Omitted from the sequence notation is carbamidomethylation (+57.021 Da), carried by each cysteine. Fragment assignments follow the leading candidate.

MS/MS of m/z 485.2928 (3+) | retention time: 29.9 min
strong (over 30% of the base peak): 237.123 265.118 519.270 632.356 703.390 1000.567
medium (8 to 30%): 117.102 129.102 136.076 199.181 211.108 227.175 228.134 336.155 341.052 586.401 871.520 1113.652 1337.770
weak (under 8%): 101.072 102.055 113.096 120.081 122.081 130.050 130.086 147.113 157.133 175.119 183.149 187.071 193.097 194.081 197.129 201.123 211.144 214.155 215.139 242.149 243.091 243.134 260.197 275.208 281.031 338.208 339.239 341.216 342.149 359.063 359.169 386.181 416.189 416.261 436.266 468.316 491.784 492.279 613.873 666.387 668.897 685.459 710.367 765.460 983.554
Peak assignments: {"y1": 147.113, "y2": 275.208, "y6": 685.459, "y8": 871.520, "y8^2": 436.266, "y9": 1000.567, "y10": 1113.652, "y11^2": 613.873, "b2": 228.134, "b3": 341.216, "y1-H2O": 129.102, "y1-NH3": 130.086, "y4-NH3": 468.316, "y9-H2O^2": 491.784, "y9-NH3^2": 492.279, "y12-NH3": 1337.770, "y12-H2O^2": 668.897, "b2-NH3": 211.108, "internal PLK": 339.239, "Imm-Q": 101.072, "Imm-E": 102.055}
Interpretation: VQLLEGEVTPLKK
Confidence: high
Not ruled out: none
Error: +1.0 ppm; Share of listed intensity explained: 29%; Cleavages seen: 7 of 12; Stretches of unproven order: V1-Q2, G6-E7, V8-L11

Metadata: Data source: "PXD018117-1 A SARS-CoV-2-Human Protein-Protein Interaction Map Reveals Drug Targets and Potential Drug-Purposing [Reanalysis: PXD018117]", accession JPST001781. enzyme=trypsin. Tandem mass spectra were obtained on Q Exactive Plus.